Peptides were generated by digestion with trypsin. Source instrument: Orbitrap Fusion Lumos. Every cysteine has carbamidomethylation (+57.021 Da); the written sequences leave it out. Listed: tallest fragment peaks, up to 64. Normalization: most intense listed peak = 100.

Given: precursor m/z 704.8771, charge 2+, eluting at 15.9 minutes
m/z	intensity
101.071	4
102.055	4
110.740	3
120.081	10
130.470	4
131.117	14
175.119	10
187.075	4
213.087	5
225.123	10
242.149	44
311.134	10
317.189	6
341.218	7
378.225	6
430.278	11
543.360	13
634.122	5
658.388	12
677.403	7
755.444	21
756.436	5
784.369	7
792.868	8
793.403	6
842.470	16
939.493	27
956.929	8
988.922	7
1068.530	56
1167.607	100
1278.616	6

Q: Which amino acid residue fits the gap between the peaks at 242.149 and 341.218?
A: The gap is 99.069, which matches valine (V), residue mass 99.068.

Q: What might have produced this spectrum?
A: LQVEFDELFLR
Est. probability: 0.99
Close rivals: none in contention

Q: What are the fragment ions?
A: imm Q = 101.071, imm E = 102.055, imm F = 120.081, y1+ = 175.119, b2-NH3+ = 225.123, b2+ = 242.149, b3+ = 341.218, y5+ = 677.403, y7+ = 939.493, y8+ = 1068.530, y9+ = 1167.607

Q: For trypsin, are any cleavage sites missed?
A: No.

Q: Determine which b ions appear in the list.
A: b2 and b3.